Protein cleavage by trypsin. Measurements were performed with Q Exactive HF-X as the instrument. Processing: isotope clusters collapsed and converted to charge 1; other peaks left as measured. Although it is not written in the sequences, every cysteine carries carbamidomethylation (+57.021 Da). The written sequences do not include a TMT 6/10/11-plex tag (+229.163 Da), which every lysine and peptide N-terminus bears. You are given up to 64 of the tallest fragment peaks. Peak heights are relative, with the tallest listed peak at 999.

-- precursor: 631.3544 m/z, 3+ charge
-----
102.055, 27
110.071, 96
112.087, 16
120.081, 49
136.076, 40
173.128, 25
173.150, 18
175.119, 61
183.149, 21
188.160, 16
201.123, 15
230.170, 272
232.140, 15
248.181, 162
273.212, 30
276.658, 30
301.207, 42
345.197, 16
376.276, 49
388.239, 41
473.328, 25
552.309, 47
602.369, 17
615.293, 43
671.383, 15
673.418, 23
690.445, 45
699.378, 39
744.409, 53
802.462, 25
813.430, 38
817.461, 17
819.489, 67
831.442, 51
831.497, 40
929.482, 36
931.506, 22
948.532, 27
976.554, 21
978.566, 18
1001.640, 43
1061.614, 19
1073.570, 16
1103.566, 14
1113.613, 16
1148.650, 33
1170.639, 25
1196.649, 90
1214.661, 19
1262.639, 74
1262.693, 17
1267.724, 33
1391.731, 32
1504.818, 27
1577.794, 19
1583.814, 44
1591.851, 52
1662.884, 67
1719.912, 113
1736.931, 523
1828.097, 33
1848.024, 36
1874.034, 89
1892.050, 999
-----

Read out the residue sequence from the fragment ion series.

The precursor, m/z 631.3544 with charge state 3+, has neutral mass 1891.041 Da.

y series from the C-terminal end, starting value H2O + H+ (19.018):
y1 175.119: +156.101 = R
y2 232.140: +57.021 = G
y4 690.445: +458.305 = a gap that may be K(+229.16) + T (this step gives no order)
y5 819.489: +129.044 = E
y6 948.532: +129.043 = E
y7 1061.614: +113.082 = L/I
y8 1148.650: +87.036 = S
y9 1262.693: +114.043 = N
y10 1391.731: +129.038 = E
y11 1504.818: +113.087 = L/I
y12 1591.851: +87.033 = S
Last y -> MH+ (whole peptide): 300.20 = A with the terminal +229.16

b ladder, starting at 1.007 for a proton, read from the N-terminus:
b1 301.207: +300.200 = A with the terminal +229.16
b2 388.239: +87.032 = S
b(n) 744.409: +356.170 = a gap that this step does not resolve
b(n) 831.442: +87.033 = S
b(n) 1073.570: +242.128 = a gap that may be E + L/I (this step gives no order)

So far the sequence reads ASLENSLEE{458.305}GR, with masses in place of the unread parts. Mass does not tell L from I, so L stands for either.

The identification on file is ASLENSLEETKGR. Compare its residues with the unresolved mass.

458.305 Da is TK(+229.16), whose residues add up to 458.306.
The peptide's calculated mass is 1891.042 Da.

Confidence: 99%
Assigned peaks: {"imm. E": 102.055, "imm. R-NH3": 112.087, "y1": 175.119, "intact tag": 230.170, "y2": 232.140, "a1": 273.212, "b1": 301.207, "b2": 388.239, "a3": 473.328, "y4-NH3": 673.418, "y4": 690.445, "b5": 744.409, "y5-NH3": 802.462, "b6-H2O": 813.430, "y5": 819.489, "b6": 831.442, "y6-NH3": 931.506, "y6": 948.532, "y7": 1061.614, "b8": 1073.570, "y8": 1148.650, "y9": 1262.693, "y10": 1391.731, "y11": 1504.818, "y12": 1591.851, "prec": 1892.050}